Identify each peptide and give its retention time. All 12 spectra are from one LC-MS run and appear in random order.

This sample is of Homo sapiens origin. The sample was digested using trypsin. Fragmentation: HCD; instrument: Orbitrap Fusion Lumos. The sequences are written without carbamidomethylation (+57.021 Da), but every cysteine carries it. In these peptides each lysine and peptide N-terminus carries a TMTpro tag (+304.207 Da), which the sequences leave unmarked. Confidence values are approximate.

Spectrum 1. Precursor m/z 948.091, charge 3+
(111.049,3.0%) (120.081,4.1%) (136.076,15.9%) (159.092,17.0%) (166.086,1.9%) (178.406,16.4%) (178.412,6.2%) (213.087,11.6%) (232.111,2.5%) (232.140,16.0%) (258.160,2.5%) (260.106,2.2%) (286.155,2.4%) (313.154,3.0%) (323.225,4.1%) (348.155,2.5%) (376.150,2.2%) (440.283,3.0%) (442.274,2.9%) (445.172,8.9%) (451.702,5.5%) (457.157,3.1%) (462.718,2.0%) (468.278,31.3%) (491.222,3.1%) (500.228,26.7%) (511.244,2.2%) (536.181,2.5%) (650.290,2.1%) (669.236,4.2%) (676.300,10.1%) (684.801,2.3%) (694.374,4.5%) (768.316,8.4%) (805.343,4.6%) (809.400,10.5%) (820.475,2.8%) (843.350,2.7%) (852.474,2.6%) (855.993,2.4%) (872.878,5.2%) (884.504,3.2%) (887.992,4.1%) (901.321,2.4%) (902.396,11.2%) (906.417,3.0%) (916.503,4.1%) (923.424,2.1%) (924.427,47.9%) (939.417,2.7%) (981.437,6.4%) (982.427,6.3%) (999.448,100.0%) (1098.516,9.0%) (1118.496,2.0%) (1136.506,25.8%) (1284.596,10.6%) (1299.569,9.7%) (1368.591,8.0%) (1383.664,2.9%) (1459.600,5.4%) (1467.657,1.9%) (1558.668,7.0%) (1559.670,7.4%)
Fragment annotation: 136.076 [immonium Y]; 159.092 [immonium W]; 213.087 [internal DP]; 232.111 [internal CV-CO]; 232.140 [y2]; 258.160 [internal VW-CO]; 260.106 [internal CV]; 286.155 [internal VW]; 376.150 [internal PDY]; 440.283 [a1]; 451.702 [y9^2]; 457.157 [internal PEDD]; 468.278 [b1]; 491.222 [y5]; 500.228 [y10^2]; 536.181 [internal PDYC]; 669.236 [internal PEDDPD]; 676.300 [y7]; 694.374 [b3]; 805.343 [y8]; 809.400 [b4]; 902.396 [y9]; 906.417 [b5-H2O]; 924.427 [b5]; 981.437 [y10-H2O]; 982.427 [y10-NH3]; 999.448 [y10]; 1098.516 [y11]; 1118.496 [b7-H2O]; 1136.506 [b7]; 1284.596 [y12]; 1299.569 [b8]; 1383.664 [y13]; 1459.600 [b9]; 1558.668 [b10]; 1559.670 [b10 iso1]
Interpretation: YPEDDPDYCVWVPPEGQSGDGR
Confidence: confident, 99%
Elution time: 49.9 minutes

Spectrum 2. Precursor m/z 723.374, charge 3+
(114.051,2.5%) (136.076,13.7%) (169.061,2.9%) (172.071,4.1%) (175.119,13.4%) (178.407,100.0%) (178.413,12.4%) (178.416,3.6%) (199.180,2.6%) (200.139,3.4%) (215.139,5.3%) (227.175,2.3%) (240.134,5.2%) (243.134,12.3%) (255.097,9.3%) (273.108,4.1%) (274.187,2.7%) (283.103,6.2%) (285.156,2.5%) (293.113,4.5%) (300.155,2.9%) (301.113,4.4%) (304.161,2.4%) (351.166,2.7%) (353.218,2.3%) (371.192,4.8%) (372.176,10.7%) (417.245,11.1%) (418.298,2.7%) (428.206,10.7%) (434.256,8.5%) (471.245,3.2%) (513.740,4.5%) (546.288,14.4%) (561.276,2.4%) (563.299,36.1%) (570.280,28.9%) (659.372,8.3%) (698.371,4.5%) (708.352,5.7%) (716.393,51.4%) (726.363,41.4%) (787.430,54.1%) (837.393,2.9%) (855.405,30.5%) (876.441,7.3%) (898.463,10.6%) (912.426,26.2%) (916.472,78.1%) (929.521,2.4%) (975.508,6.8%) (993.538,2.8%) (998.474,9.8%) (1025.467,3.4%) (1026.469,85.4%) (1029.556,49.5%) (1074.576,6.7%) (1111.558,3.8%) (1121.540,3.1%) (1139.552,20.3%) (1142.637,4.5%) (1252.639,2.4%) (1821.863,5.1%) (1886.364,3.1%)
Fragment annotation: 136.076 [immonium Y]; 172.071 [internal GN]; 175.119 [y1]; 199.180 [internal LL-CO]; 215.139 [internal LE-CO]; 227.175 [internal LL]; 243.134 [internal LE]; 283.103 [internal EGN-H2O]; 285.156 [internal GNL]; 293.113 [internal EY]; 300.155 [internal GLE]; 301.113 [internal EGN]; 304.161 [y2]; 371.192 [internal LEAG]; 372.176 [internal ELE]; 417.245 [y3]; 434.256 [b1]; 546.288 [y4]; 563.299 [b2]; 659.372 [y5]; 698.371 [a3]; 708.352 [b3-H2O]; 716.393 [y6]; 726.363 [b3]; 787.430 [y7]; 837.393 [b4-H2O]; 855.405 [b4]; 898.463 [y8-H2O]; 912.426 [b5]; 916.472 [y8]; 998.474 [a6]; 1026.469 [b6]; 1029.556 [y9]; 1111.558 [a7]; 1121.540 [b7-H2O]; 1139.552 [b7]; 1142.637 [y10]; 1252.639 [b8]
Interpretation: EEYEGNLLEAGLELER
Confidence: confident, 99%
Elution time: 75.9 minutes

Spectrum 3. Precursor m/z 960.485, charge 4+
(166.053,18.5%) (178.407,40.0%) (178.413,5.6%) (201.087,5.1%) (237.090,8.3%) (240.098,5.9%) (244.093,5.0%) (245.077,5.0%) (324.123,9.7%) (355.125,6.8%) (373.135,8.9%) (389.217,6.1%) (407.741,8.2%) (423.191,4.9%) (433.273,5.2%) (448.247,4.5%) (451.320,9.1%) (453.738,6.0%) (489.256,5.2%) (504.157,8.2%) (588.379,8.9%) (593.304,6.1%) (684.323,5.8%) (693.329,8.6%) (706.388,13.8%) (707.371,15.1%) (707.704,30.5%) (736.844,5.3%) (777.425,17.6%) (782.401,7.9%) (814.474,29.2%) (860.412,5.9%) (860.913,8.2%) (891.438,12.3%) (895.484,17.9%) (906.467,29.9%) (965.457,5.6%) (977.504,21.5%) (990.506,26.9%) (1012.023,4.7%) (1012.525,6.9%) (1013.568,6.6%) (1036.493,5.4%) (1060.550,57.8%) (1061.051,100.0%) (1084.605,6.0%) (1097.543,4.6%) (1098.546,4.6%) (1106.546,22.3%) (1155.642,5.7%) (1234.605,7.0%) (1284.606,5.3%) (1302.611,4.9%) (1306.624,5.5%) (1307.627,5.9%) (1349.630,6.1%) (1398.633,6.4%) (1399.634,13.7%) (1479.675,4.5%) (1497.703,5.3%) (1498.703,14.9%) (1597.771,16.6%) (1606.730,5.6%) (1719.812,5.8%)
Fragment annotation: 355.125 [internal EQD-H2O]; 373.135 [internal EQD]; 407.741 [y4^2]; 433.273 [b1]; 451.320 [y1]; 588.379 [y2]; 593.304 [b2]; 706.388 [b3]; 707.371 [y17^3]; 707.704 [y17^3 iso1]; 777.425 [b4]; 814.474 [y4]; 906.467 [b5]; 977.504 [b6]; 1012.023 [y16^2]; 1012.525 [y16^2 iso1]; 1013.568 [y6]; 1060.550 [y17^2]; 1061.051 [y17^2 iso1]; 1084.605 [y7]; 1106.546 [b7]; 1155.642 [y8]; 1234.605 [b8]; 1349.630 [b9]; 1606.730 [b11]; 1719.812 [b12]
Interpretation: QCLAEAEQDEQLPPELQEEAAAAAQPEHK
Confidence: confident, 99%
Elution time: 56.1 minutes

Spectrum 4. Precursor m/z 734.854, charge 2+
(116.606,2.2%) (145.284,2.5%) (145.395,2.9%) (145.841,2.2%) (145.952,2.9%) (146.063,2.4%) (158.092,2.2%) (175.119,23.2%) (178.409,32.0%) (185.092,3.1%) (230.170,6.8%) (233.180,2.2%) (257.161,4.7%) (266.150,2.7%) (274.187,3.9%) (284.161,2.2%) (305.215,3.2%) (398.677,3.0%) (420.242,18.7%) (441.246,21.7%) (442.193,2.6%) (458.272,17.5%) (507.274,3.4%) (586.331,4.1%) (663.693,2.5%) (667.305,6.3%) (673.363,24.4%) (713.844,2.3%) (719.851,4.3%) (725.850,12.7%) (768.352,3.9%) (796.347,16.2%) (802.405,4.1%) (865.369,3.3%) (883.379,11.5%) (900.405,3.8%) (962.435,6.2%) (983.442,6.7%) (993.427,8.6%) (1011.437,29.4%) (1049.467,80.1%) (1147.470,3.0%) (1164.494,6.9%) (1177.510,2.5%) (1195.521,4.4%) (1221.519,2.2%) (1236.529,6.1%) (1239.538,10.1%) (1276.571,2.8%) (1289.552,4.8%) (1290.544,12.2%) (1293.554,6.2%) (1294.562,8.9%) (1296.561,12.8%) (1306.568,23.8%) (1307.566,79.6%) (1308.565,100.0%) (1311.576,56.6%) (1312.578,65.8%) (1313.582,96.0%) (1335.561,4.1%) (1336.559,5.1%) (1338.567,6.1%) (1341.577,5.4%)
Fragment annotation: 158.092 [y1-NH3]; 175.119 [y1]; 257.161 [y2-NH3]; 266.150 [internal PSV-H2O]; 274.187 [y2]; 284.161 [internal PSV]; 305.215 [tag ion]; 420.242 [b1]; 441.246 [y4-NH3]; 442.193 [internal ESQP]; 458.272 [y4]; 507.274 [b2]; 586.331 [y5]; 667.305 [b3]; 673.363 [y6]; 725.850 [prec-H2O^2]; 768.352 [a4]; 796.347 [b4]; 802.405 [y7]; 865.369 [b5-H2O]; 883.379 [b5]; 962.435 [y8]; 983.442 [a6]; 993.427 [b6-H2O]; 1011.437 [b6]; 1049.467 [y9]; 1177.510 [b8-H2O]; 1195.521 [b8]; 1276.571 [b9-H2O]
Interpretation: DSCESQPSVR
Confidence: confident, 99%
Elution time: 9.0 minutes

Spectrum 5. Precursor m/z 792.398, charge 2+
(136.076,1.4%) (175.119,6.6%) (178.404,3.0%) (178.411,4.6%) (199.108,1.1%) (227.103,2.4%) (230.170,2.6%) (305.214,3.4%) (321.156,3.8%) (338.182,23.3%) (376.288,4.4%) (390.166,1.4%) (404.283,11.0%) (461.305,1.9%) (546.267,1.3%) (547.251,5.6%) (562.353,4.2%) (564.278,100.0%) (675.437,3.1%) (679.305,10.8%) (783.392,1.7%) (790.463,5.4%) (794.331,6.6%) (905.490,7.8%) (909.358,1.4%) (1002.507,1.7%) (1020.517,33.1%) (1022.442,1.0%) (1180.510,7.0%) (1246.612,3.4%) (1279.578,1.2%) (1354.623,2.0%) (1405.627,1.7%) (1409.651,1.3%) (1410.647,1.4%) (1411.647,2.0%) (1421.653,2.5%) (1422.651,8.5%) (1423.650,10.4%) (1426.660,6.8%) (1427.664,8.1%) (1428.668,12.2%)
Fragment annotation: 136.076 [immonium Y]; 175.119 [y1]; 199.108 [internal PE-CO]; 227.103 [internal PE]; 305.214 [tag ion]; 321.156 [y2-NH3]; 338.182 [y2]; 376.288 [a1]; 390.166 [internal PEY]; 404.283 [b1]; 461.305 [b2]; 546.267 [y4-H2O]; 547.251 [y4-NH3]; 562.353 [b3]; 564.278 [y4]; 675.437 [b4]; 679.305 [y5]; 783.392 [prec-H2O^2]; 790.463 [b5]; 794.331 [y6]; 905.490 [b6]; 909.358 [y7]; 1002.507 [b7-H2O]; 1020.517 [b7]; 1022.442 [y8]; 1180.510 [y10]; 1246.612 [b9]
Interpretation: VGTIDDDPEYR
Confidence: confident, 99%
Elution time: 18.8 minutes

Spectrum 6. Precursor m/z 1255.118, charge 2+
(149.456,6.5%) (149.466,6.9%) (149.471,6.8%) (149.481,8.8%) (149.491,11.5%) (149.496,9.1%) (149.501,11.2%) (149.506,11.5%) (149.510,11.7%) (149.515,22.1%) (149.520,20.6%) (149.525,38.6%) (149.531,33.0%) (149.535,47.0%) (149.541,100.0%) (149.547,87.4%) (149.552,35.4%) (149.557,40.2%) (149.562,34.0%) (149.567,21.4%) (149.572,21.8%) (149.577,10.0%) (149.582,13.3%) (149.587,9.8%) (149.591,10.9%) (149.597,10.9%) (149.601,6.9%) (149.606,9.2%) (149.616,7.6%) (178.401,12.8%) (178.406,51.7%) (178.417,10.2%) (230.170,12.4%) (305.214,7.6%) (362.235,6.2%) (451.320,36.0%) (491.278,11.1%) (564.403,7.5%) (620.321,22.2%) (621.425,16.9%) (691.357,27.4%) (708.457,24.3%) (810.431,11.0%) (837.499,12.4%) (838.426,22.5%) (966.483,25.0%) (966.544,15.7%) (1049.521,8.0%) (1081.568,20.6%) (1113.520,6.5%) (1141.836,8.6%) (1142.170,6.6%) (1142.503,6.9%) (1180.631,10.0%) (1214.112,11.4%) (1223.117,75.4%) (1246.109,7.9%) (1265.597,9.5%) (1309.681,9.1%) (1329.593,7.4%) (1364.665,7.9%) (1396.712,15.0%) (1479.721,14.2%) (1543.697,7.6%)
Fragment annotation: 305.214 [tag ion]; 362.235 [b1]; 451.320 [y1]; 491.278 [b2]; 564.403 [y2]; 620.321 [b3]; 621.425 [y3]; 691.357 [b4]; 708.457 [y4]; 810.431 [a5]; 837.499 [y5]; 838.426 [b5]; 966.483 [b6]; 966.544 [y6]; 1049.521 [b7-CH4SO]; 1081.568 [y7]; 1113.520 [b7]; 1180.631 [y8]; 1223.117 [prec-CH4SO^2]; 1246.109 [prec-H2O^2]; 1265.597 [b9-CH4SO]; 1309.681 [y9]; 1329.593 [b9]; 1364.665 [b10-CH4SO]; 1396.712 [y10]; 1543.697 [b11]
Interpretation: GEEAFQM[Oxidation]SEVDEESGLK
Confidence: confident, 99%
Elution time: 31.7 minutes

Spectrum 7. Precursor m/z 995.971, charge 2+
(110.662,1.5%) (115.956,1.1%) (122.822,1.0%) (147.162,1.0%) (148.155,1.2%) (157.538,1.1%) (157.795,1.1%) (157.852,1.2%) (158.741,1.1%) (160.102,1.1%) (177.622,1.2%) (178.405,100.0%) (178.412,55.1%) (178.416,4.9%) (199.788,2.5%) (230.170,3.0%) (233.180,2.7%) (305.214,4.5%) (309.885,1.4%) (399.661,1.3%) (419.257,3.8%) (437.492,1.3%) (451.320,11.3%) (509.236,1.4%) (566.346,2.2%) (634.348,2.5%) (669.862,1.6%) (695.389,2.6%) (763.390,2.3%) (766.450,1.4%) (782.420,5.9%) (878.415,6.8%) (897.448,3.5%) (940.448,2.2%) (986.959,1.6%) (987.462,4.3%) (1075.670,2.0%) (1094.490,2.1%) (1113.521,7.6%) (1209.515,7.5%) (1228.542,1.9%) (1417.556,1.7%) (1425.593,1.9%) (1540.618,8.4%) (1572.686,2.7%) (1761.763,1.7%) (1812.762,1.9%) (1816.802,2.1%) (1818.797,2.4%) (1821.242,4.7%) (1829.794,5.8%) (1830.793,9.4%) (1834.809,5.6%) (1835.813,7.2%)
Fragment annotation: 305.214 [tag ion]; 419.257 [b1]; 451.320 [y1]; 566.346 [y2]; 634.348 [b3]; 695.389 [y3]; 763.390 [b4]; 782.420 [y4]; 878.415 [b5]; 897.448 [y5]; 986.959 [prec-H2O^2]; 987.462 [prec-NH3^2]; 1094.490 [b7]; 1113.521 [y7]; 1209.515 [b8]; 1228.542 [y8]; 1425.593 [b10]; 1540.618 [b11]; 1572.686 [y11]
Interpretation: NSQEDSEDSEDK
Confidence: confident, 99%
Elution time: 9.3 minutes

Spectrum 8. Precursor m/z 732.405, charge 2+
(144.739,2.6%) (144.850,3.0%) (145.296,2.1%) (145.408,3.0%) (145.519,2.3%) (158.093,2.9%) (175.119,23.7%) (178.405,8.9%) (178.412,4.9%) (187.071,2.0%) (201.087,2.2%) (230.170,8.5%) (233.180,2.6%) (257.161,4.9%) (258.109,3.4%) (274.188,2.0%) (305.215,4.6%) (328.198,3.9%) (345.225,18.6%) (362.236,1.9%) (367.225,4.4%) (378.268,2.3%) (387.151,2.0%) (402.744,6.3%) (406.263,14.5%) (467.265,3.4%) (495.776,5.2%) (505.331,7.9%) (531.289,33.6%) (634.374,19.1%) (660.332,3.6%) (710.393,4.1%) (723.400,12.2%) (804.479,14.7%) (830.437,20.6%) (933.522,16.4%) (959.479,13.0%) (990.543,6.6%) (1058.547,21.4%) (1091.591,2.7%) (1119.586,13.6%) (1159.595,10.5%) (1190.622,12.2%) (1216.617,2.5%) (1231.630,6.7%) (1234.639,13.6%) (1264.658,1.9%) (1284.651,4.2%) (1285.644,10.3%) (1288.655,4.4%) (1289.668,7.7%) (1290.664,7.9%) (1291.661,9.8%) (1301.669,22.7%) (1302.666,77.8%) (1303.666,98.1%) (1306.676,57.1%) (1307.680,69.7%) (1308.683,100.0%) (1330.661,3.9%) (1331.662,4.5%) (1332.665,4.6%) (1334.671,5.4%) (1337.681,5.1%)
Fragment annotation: 158.093 [y1-NH3]; 175.119 [y1]; 257.161 [y2-NH3]; 258.109 [internal AEG]; 274.188 [y2]; 305.215 [tag ion]; 328.198 [y3-NH3]; 345.225 [y3]; 378.268 [a1]; 387.151 [internal AEGE]; 406.263 [b1]; 505.331 [b2]; 531.289 [y5]; 634.374 [b3]; 660.332 [y6]; 723.400 [prec-H2O^2]; 804.479 [b5]; 830.437 [y8]; 933.522 [b6]; 959.479 [y9]; 990.543 [b7]; 1058.547 [y10]; 1091.591 [a8]; 1119.586 [b8]; 1190.622 [b9]
Interpretation: TVEVAEGEAVR
Confidence: confident, 99%
Elution time: 16.4 minutes

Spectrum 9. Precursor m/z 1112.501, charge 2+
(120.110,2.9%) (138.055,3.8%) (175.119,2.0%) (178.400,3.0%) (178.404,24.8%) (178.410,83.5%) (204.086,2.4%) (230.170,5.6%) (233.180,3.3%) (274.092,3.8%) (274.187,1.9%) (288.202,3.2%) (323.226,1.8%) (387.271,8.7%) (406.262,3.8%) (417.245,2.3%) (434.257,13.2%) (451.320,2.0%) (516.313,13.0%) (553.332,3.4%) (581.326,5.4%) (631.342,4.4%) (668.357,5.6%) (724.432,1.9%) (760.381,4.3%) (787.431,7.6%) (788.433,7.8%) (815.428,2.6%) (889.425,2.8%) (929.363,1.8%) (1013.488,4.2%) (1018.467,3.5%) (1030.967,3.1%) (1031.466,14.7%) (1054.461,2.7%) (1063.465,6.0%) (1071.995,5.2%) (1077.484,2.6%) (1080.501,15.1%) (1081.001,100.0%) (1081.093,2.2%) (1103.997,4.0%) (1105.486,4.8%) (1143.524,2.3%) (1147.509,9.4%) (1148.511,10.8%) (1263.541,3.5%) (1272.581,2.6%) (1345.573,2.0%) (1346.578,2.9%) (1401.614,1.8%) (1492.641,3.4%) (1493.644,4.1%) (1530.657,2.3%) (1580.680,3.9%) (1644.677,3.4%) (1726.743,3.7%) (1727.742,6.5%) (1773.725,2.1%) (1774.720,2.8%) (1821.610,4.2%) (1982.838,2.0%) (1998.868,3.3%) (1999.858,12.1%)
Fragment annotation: 274.187 [y2]; 387.271 [y3]; 406.262 [a1]; 434.257 [b1]; 516.313 [y4]; 553.332 [a2]; 581.326 [b2]; 631.342 [y5]; 668.357 [b3]; 760.381 [y6]; 787.431 [a4]; 815.428 [b4]; 889.425 [y7]; 1013.488 [b6-CH4SO]; 1018.467 [y8]; 1077.484 [b6]; 1080.501 [prec-CH4SO^2]; 1147.509 [y9]; 1148.511 [y9 iso1]; 1345.573 [y11-CH4SO]; 1346.578 [y11-CH4SO iso1]; 1492.641 [y12-CH4SO]; 1493.644 [y12-CH4SO iso1]; 1644.677 [b11-CH4SO]; 1726.743 [y14-CH4SO]; 1727.742 [y14-CH4SO iso1]; 1773.725 [y14-NH3]; 1774.720 [y14-NH3 iso1]
Interpretation: EFSFM[Oxidation]DEEEEDEIRV
Confidence: confident, 99%
Elution time: 60.0 minutes

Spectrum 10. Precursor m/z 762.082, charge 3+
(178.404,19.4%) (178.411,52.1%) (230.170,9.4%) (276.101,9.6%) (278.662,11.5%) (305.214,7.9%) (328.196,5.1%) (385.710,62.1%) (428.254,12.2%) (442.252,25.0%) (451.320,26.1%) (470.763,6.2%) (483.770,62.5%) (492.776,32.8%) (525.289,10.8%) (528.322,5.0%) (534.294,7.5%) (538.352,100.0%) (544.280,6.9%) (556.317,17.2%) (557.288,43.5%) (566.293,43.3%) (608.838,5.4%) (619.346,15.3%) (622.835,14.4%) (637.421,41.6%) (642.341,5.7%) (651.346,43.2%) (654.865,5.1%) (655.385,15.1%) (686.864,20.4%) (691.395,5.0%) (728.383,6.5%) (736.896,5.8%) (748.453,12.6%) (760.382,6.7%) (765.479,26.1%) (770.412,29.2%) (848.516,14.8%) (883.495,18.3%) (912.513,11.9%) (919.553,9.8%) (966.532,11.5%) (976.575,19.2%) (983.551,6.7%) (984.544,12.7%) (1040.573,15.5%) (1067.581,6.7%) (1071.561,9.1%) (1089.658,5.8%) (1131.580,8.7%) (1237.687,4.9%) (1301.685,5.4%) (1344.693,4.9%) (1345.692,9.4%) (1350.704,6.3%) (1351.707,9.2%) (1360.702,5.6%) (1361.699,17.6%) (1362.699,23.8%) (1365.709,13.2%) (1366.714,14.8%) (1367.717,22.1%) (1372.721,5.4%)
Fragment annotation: 276.101 [internal M[Oxidation]Q]; 278.662 [b3^2]; 305.214 [tag ion]; 328.196 [b4^2]; 385.710 [b5^2]; 442.252 [b6^2]; 451.320 [y1]; 483.770 [b7-H2O^2]; 492.776 [b7^2]; 528.322 [a3]; 538.352 [y2]; 556.317 [b3]; 557.288 [b8-H2O^2]; 566.293 [b8^2]; 622.835 [b9^2]; 637.421 [y3]; 642.341 [b10-H2O^2]; 651.346 [b10^2]; 655.385 [b4]; 686.864 [b11^2]; 748.453 [y4-NH3]; 760.382 [b12^2]; 765.479 [y4]; 770.412 [b5]; 848.516 [y5-CH4SO]; 883.495 [b6]; 912.513 [y5]; 919.553 [y6-CH4SO]; 966.532 [b7-H2O]; 976.575 [y7-CH4SO]; 983.551 [y6]; 984.544 [b7]; 1040.573 [y7]; 1067.581 [b8-CH4SO]; 1089.658 [y8-CH4SO]; 1131.580 [b8]; 1237.687 [b10-CH4SO]; 1301.685 [b10]; 1372.721 [b11]
Interpretation: GGHVDLTM[Oxidation]LGAM[Oxidation]QVSK
Confidence: confident, 99%
Elution time: 31.6 minutes

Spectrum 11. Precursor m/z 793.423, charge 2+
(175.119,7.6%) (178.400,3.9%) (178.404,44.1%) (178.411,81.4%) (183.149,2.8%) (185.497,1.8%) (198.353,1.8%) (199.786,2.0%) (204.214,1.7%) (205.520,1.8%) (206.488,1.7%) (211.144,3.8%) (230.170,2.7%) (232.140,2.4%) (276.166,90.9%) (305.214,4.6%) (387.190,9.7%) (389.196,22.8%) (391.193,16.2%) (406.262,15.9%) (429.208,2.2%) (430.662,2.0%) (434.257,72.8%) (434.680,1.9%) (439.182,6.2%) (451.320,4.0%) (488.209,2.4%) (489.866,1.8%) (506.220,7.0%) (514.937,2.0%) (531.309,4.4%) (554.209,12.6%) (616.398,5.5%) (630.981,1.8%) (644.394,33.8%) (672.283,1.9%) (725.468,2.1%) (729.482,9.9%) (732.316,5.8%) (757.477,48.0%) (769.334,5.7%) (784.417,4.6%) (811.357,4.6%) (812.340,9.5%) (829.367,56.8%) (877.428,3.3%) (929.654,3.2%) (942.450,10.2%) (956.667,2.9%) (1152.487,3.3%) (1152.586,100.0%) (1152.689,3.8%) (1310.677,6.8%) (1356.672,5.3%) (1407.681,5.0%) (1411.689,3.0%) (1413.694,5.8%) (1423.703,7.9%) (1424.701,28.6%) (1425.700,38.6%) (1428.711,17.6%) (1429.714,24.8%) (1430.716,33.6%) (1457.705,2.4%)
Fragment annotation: 175.119 [y1]; 183.149 [internal PL-CO]; 211.144 [internal PL]; 276.166 [y2]; 305.214 [tag ion]; 391.193 [y3]; 406.262 [a1]; 434.257 [b1]; 439.182 [internal PPED]; 488.209 [y4-H2O]; 506.220 [y4]; 531.309 [b2]; 554.209 [internal PPEDD]; 616.398 [a3]; 644.394 [b3]; 729.482 [a4]; 732.316 [y6]; 757.477 [b4]; 784.417 [prec-H2O^2]; 811.357 [y7-H2O]; 812.340 [y7-NH3]; 829.367 [y7]; 942.450 [y8]; 1152.586 [y10]; 1310.677 [b9]
Interpretation: EPLLPPEDDTR
Confidence: confident, 99%
Elution time: 27.2 minutes

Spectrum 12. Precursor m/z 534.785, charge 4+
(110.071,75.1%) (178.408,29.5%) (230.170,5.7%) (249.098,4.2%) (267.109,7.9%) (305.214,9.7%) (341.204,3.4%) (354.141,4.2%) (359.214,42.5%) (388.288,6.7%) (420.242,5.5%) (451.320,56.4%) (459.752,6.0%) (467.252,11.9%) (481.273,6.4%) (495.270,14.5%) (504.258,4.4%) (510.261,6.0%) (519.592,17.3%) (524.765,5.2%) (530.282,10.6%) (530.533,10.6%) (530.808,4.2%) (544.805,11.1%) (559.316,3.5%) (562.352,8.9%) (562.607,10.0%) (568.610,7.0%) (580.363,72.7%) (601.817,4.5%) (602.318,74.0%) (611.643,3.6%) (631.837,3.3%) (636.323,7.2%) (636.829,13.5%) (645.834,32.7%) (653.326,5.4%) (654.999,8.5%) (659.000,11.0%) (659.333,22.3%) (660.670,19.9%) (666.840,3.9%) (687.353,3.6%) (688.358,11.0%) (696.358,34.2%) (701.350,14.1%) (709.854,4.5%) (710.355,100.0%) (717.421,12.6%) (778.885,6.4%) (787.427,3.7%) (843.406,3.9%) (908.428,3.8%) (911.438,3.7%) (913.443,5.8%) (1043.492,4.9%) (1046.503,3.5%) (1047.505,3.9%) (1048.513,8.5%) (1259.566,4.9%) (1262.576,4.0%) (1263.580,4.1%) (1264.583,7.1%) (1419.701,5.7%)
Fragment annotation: 110.071 [immonium H]; 249.098 [internal EH-H2O]; 267.109 [internal EH]; 305.214 [tag ion]; 354.141 [internal SEH]; 359.214 [y3^2]; 420.242 [b1]; 451.320 [y1]; 459.752 [b5^2]; 467.252 [y5^2]; 495.270 [b6^2]; 519.592 [b11^3]; 524.765 [y6^2]; 530.282 [prec-H2O^4]; 530.533 [prec-NH3^4]; 544.805 [b7^2]; 559.316 [b2-NH3]; 562.352 [y2-H2O]; 562.607 [b12^3]; 580.363 [y2]; 602.318 [b8^2]; 636.829 [b9-H2O^2]; 645.834 [b9^2]; 666.840 [y9^2]; 688.358 [b3-NH3]; 701.350 [b10-H2O^2]; 710.355 [b10^2]; 717.421 [y3]; 778.885 [b11^2]; 787.427 [b4-NH3]; 843.406 [b12^2]; 1419.701 [b10]
Interpretation: DREVNAVDSEHEK
Confidence: confident, 99%
Elution time: 9.9 minutes